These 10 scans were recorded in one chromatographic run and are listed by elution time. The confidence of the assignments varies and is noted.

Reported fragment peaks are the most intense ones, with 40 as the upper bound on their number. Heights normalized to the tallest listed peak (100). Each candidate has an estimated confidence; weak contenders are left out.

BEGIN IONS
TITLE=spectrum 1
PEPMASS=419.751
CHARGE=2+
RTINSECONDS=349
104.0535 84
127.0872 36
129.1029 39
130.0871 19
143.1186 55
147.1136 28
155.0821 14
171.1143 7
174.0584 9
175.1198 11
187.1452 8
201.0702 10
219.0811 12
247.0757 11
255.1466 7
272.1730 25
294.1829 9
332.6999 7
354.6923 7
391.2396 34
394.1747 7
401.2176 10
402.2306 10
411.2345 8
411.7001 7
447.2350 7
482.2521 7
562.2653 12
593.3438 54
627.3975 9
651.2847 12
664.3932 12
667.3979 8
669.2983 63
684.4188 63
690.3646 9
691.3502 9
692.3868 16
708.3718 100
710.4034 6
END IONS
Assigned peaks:
y1 +K	147.1136
y5	627.3975
y6 +G	684.4188
y7++ +P	391.2396
b2 +GP	155.0821
b5 +GNR	482.2521
b7 +PL	692.3868
y1-H2O	129.1029
y1-NH3	130.0871
y6-NH3	667.3979
a2	127.0872
a7	664.3932
precursor-NH3++	411.2345
Rank 1: GPGNRPLK - near certain, 99%
Mods: none
Monoisotopic mass: 837.4821 Da
Matched intensity: 34%
Bond coverage: 5 of 7
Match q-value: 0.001
Protein: DNA-directed RNA polymerase subunit beta' (rpoC, A0A8S0WLQ8)
Location: 307-314
Peptide ends: one end was not made by the enzyme

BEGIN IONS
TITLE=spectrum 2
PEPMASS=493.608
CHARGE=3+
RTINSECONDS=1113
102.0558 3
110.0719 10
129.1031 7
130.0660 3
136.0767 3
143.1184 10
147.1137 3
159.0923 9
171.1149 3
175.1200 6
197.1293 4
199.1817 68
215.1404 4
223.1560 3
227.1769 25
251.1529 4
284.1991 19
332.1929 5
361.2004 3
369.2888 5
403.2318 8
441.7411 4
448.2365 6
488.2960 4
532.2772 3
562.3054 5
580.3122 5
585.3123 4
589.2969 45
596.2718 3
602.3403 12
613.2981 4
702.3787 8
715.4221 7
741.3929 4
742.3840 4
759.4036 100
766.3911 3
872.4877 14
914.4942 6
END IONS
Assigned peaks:
y1 +R	175.1200
y4 +AAM	448.2365
y8	914.4942
a1	102.0558
a2	215.1404
Imm-H	110.0719
Rank 1: EILAHPQQIAAMR picked at isotope +1 - long shot, 30% or VKHLGWQRPSDR - long shot, 5%

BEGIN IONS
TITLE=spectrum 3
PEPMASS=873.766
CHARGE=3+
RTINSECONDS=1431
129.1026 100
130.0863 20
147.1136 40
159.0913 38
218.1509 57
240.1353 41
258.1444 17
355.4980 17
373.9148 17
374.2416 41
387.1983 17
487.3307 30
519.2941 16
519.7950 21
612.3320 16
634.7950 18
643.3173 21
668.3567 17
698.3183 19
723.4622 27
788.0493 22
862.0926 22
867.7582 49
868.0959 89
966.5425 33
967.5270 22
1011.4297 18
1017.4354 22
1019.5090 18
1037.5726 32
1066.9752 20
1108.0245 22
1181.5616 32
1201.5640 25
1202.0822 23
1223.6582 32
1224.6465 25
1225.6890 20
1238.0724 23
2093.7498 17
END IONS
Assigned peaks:
y1 +K	147.1136
y2 +A	218.1509
y4 +GV	374.2416
y5 +I	487.3307
y7 +HV	723.4622
y9 +DQ	966.5425
y10 +A	1037.5726
y10++	519.2941
y11 +W	1223.6582
y11++	612.3320
y20++	1108.0245
y21++ +F	1181.5616
y21+++	788.0493
b2 +EK	258.1444
b17++	1017.4354
b18++ +V	1066.9752
b21++ +IGV	1201.5640
y1-H2O	129.1026
y1-NH3	130.0863
b2-H2O	240.1353
b3-H2O	387.1983
precursor-H2O+++	867.7582
Imm-W	159.0913
precursor-H2O+++ isotope	868.0959
Rank 1: EKFSEKN(deam)ESGMQWADQHVIGVAK - toss-up, 50% or EKFSEKNESGMQ(deam)WADQHVIGVAK - long shot, 35% or EKFSEKNESGMQWADQHVIGVAK picked at isotope +1 - long shot, 5%
Protein: Ferritin- like diiron domain protein (DEACI_0288, A0A8S0WDX7)
Location: 30-52

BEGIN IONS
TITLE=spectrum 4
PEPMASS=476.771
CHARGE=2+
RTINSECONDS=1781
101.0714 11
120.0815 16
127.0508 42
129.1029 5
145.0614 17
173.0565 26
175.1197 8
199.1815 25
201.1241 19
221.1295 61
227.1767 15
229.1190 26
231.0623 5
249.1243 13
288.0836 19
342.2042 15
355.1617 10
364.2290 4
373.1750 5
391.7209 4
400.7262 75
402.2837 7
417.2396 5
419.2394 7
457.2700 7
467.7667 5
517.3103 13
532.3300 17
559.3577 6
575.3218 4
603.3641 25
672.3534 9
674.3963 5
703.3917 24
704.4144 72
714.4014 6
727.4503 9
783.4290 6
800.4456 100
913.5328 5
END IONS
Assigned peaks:
y1 +R	175.1197
y4 +LML	532.3300
y5 +A	603.3641
y6 +T	704.4144
b2 +TF	249.1243
y7-H2O++	417.2396
a2	221.1295
precursor-H2O++	467.7667
Imm-F	120.0815
Rank 1: TFTALMLR - near certain, 99%
Mods: none
Monoisotopic mass: 951.5212 Da
Matched intensity: 30%
Bond coverage: 4 of 7
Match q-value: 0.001
Protein: CobQ/CobB/MinD/ParA nucleotide binding domain protein (DEACI_0223, A0A8S0X144)
Location: 17-24
Peptide ends: one end was not made by the enzyme

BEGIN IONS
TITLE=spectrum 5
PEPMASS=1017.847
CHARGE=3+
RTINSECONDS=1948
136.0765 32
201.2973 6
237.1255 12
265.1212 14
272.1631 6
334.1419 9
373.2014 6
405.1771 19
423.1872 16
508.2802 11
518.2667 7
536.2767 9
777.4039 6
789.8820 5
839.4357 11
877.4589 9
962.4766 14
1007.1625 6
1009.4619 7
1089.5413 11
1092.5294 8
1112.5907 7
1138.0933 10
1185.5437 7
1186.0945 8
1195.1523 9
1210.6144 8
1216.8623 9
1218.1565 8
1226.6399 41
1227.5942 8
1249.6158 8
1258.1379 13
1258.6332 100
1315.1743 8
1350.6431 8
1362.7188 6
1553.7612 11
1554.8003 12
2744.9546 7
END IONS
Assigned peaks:
y13++	777.4039
y22++	1258.6332
y23++ +L	1315.1743
b2 +YT	265.1212
b4 +SA	423.1872
b5 +L	536.2767
b19++	962.4766
y22-H2O++	1249.6158
b3-H2O	334.1419
b4-H2O	405.1771
b5-H2O	518.2667
b15-NH3++	789.8820
a2	237.1255
a5	508.2802
int SAL	272.1631
Imm-Y	136.0765
Rank 1: YTSALPN(deam)QGDLSLHPIGTGPFM(ox)FKEWK - long shot, 25% or YTSALPNQ(deam)GDLSLHPIGTGPFM(ox)FKEWK - long shot, 10% or YTSALPN(deam)QGDLSLHPIGTGPFMFKEW(ox)K - long shot, 10% or YTSALPNQGDLSLHPIGTGPFM(ox)FKEWK picked at isotope +1 - long shot, 5%

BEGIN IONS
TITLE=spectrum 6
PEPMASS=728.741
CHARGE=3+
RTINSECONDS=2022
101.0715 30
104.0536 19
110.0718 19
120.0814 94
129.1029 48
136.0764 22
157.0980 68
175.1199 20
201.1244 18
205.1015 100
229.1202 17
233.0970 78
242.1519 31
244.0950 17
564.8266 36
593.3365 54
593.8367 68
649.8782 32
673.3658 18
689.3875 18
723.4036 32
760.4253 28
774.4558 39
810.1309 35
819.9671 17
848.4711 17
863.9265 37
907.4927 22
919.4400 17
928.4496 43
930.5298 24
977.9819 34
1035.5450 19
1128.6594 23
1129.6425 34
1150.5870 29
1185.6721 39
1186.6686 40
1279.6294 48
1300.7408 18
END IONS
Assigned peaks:
y1 +R	175.1199
Imm-Q	101.0715
Imm-F	120.0814
Rank 1: TFNLAGLQTSNLIIPDPGRR picked at isotope +1 - long shot, 25%

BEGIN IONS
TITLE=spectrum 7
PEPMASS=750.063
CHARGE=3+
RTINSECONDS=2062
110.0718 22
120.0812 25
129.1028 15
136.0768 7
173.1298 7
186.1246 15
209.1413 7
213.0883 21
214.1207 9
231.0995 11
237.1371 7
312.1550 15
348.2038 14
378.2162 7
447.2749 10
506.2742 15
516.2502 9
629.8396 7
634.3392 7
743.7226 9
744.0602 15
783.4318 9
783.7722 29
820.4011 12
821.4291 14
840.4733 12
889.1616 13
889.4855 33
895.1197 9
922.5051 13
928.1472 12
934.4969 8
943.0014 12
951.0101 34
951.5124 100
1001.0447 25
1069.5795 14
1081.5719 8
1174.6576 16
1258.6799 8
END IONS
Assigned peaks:
y15++	951.0101
precursor-H2O+++	744.0602
Imm-H	110.0718
Imm-F	120.0812
Imm-Y	136.0768
Rank 1: FSLPFDGDPWTLYRKLHR - long shot, 20% or QGANDYLVKPFHFEELLAR picked at isotope +1 - long shot, 15%

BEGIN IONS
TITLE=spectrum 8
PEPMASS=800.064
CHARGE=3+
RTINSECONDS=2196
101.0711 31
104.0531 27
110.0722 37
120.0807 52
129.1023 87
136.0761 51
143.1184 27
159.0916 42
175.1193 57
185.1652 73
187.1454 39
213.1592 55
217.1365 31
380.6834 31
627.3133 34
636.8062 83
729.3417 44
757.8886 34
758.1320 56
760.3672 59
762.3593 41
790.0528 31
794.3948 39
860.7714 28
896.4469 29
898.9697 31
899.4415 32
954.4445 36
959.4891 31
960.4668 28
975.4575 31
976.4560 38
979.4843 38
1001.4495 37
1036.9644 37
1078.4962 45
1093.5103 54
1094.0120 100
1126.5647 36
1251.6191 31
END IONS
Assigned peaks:
y1 +R	175.1193
y9	979.4843
y10 +F	1126.5647
y18++	1001.4495
y19++ +A	1036.9644
y20++ +L	1093.5103
y20+++	729.3417
b2 +IV	213.1592
a2	185.1652
precursor-NH3+++	794.3948
Imm-Q	101.0711
Imm-F	120.0807
y20++ isotope	1094.0120
Rank 1: IVLAAIQEPPSDFSSPTDVFAR and a calcium ion in place of two protons (+37.947 Da), position not fixed by the fragments - toss-up, 40%

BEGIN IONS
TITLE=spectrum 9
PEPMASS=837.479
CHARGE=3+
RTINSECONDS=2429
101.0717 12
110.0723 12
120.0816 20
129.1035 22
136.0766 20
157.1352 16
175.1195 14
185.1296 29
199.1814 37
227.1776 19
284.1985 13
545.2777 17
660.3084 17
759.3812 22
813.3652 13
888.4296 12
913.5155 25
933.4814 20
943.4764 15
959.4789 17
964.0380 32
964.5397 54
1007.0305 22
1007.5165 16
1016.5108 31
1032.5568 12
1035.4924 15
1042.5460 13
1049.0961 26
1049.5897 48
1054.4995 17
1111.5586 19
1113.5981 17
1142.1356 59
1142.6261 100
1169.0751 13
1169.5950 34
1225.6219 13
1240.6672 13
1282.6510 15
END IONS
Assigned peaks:
y1 +R	175.1195
y16++	913.5155
y17++ +T	964.0380
y19++ +GL	1049.0961
y20++ +E	1113.5981
y21++ +G	1142.1356
b2 +II	227.1776
b3 +G	284.1985
a2	199.1814
Imm-F	120.0816
y17++ isotope	964.5397
y19++ isotope	1049.5897
Rank 1: IIGEGLTFDDVLLVPARSEVLPR picked at isotope +1 - very likely, 90%
Mods: none
Monoisotopic mass: 2508.3952 Da
Matched intensity: 39%
Bond coverage: 6 of 22
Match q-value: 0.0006
Protein: Inosine-5'-monophosphate dehydrogenase (guaB, A0A8S0VY11)
Location: 5-27

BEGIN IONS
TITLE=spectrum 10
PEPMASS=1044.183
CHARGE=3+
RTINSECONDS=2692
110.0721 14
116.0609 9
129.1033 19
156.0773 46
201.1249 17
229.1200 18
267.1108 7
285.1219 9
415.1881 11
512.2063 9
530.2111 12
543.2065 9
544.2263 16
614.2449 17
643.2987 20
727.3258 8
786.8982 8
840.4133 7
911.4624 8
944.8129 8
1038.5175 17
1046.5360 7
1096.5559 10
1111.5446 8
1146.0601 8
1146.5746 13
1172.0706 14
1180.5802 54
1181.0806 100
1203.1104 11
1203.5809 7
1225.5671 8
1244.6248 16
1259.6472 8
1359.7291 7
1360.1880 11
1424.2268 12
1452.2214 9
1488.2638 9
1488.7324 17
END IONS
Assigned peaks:
y1 +H	156.0773
y2 +E	285.1219
y4 +EE	543.2065
y5 +A	614.2449
y6 +L	727.3258
y7 +L	840.4133
y8 +A	911.4624
y20++	1180.5802
y21++ +K	1244.6248
b2 +VE	229.1200
b4 +AD	415.1881
b5 +D	530.2111
b6 +L	643.2987
b10	1096.5559
b20++	1146.0601
y2-H2O	267.1108
y20-NH3++	1172.0706
b5-H2O	512.2063
a2	201.1249
precursor-NH3+++	1038.5175
Imm-H	110.0721
y20++ isotope	1181.0806
Rank 1: VEADDLKPLDNLLNVQQYEALLAEEEH and a sodium ion in place of a proton (+21.982 Da), position not fixed by the fragments - very likely, 90%
Protein: Glycine cleavage system H protein (gcvH, A0A8S0VYB5)
Location: 103-129

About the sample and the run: Biological source: Acididesulfobacillus acetoxydans. Digestion enzyme: trypsin. Instrument used: Orbitrap Exploris 480. Fragmentation used: HCD.